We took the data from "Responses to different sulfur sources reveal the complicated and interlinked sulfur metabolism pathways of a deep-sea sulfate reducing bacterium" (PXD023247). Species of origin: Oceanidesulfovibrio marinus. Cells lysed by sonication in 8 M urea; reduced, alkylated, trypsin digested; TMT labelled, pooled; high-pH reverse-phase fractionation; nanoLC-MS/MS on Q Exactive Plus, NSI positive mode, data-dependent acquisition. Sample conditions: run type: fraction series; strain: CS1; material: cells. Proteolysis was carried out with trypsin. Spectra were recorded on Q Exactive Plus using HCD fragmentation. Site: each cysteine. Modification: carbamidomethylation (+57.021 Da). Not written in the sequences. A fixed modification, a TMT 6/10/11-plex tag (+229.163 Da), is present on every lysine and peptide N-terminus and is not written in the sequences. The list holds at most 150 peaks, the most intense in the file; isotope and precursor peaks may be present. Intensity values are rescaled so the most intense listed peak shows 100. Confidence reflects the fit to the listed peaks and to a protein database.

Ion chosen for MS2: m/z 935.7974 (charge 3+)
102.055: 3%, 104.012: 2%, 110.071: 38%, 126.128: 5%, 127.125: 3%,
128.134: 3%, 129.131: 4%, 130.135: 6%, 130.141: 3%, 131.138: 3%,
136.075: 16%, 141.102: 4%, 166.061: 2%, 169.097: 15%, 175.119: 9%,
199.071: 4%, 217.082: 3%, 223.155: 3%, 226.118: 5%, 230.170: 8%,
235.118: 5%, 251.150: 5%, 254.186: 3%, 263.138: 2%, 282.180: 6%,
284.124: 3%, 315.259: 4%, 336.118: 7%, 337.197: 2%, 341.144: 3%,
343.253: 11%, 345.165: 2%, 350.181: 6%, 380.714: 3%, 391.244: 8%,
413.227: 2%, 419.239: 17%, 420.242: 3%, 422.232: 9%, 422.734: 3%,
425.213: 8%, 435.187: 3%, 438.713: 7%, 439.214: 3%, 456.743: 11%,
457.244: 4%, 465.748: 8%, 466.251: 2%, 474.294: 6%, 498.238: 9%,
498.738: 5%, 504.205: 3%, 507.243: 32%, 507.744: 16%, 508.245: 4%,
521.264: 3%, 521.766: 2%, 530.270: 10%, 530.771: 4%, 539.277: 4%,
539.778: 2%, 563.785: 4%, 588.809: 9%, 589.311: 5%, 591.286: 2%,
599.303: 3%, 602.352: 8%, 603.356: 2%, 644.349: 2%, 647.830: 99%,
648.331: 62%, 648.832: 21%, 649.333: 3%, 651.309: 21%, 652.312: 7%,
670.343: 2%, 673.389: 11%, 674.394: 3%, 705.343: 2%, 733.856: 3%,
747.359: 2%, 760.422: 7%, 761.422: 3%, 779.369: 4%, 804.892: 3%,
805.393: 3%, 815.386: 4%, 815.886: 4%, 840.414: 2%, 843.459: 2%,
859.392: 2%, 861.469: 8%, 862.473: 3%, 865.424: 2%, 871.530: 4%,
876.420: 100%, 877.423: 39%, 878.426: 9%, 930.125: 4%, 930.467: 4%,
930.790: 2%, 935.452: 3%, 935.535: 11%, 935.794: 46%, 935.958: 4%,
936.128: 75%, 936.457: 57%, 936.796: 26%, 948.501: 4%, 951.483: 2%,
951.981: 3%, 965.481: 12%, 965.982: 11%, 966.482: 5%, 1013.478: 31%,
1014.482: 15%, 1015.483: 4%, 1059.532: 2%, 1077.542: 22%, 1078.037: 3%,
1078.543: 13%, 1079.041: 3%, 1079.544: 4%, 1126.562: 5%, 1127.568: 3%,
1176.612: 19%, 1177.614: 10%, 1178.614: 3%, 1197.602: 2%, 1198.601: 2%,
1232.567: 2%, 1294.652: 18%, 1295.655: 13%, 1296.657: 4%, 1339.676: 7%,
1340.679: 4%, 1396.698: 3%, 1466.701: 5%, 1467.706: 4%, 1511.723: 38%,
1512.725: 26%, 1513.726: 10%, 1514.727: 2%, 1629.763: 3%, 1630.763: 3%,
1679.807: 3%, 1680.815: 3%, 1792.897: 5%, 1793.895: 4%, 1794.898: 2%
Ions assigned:
- 102.06: imm E
- 110.07: imm H
- 126.13: reporter ion
- 127.13: reporter ion
- 128.13: reporter ion
- 129.13: reporter ion
- 130.14: reporter ion
- 130.14: reporter ion
- 131.14: reporter ion
- 136.08: imm Y
- 141.10: internal-PA-28
- 169.10: internal-PA
- 175.12: y1
- 199.07: internal-SE-18
- 217.08: internal-SE
- 223.16: internal-IH-28
- 226.12: internal-PQ
- 230.17: intact tag
- 235.12: internal-HP
- 251.15: internal-IH
- 263.14: internal-VY
- 282.18: internal-PAI
- 284.12: internal-DPA
- 315.26: a1
- 336.12: internal-YGD
- 341.14: internal-GDPA
- 343.25: b1
- 419.24: internal-PAIH
- 420.24: internal-PAIH M+1
- 425.21: y3
- 435.19: internal-VYGD
- 438.71: y7^2
- 439.21: y7^2 M+1
- 474.29: b2
- 498.24: y8-18^2
- 498.74: y8-18^2 M+1
- 507.24: y8^2
- 507.74: y8^2 M+1
- 508.25: y8^2 M+2
- 563.79: y9^2
- 599.30: y10^2
- 602.35: b3
- 603.36: b3 M+1
- 644.35: internal-PAIHPQ
- 647.83: y11^2
- 648.33: y11^2 M+1
- 648.83: y11^2 M+2
- 649.33: y11^2 M+3
- 651.31: y5
- 652.31: y5 M+1
- 673.39: b4
- 674.39: b4 M+1
- 705.34: y12^2
- 733.86: y13^2
- 760.42: b5
- 761.42: b5 M+1
- 779.37: y6
- 815.39: y14^2
- 815.89: y14^2 M+1
- 843.46: b6-18
- 859.39: y7-17
- 861.47: b6
- 862.47: b6 M+1
- 876.42: y7
- 877.42: y7 M+1
- 878.43: y7 M+2
- 930.13: prec-17^3
- 930.47: prec-17^3 M+1
- 935.79: prec^3
- 936.13: prec^3 M+1
- 936.46: prec^3 M+2
- 936.80: prec^3 M+3
- 948.50: b7
- 965.48: b16^2
- 965.98: b16^2 M+1
- 966.48: b16^2 M+2
- 1013.48: y8
- 1014.48: y8 M+1
- 1015.48: y8 M+2
- 1059.53: b8-18
- 1077.54: b8
- 1078.54: b8 M+1
- 1079.54: b8 M+2
- 1126.56: y9
- 1127.57: y9 M+1
- 1176.61: b9
- 1177.61: b9 M+1
- 1178.61: b9 M+2
- 1197.60: y10
- 1198.60: y10 M+1
- 1294.65: y11
- 1295.66: y11 M+1
- 1296.66: y11 M+2
- 1339.68: b10
- 1340.68: b10 M+1
- 1396.70: b11
- 1466.70: y13
- 1467.71: y13 M+1
- 1511.72: b12
- 1512.73: b12 M+1
- 1513.73: b12 M+2
- 1514.73: b12 M+3
- 1629.76: y14
- 1630.76: y14 M+1
- 1679.81: b14
- 1680.82: b14 M+1
- 1792.90: b15
- 1793.90: b15 M+1
- 1794.90: b15 M+2
Candidate: IMQASTSEVYGDPAIHPQPESYR [99%]
Mods: only the fixed ones
Molecular formula: C120[13C]4H190N31[15N]O40S
Mass error: +2.2 ppm
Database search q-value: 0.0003
Source protein: UDP-glucuronate decarboxylase (DQK91_06120, A0A6P1ZI53)
Residues: 113-135
Species: Oceanidesulfovibrio marinus
Residues the ladder does not order: P19-E20, S21-Y22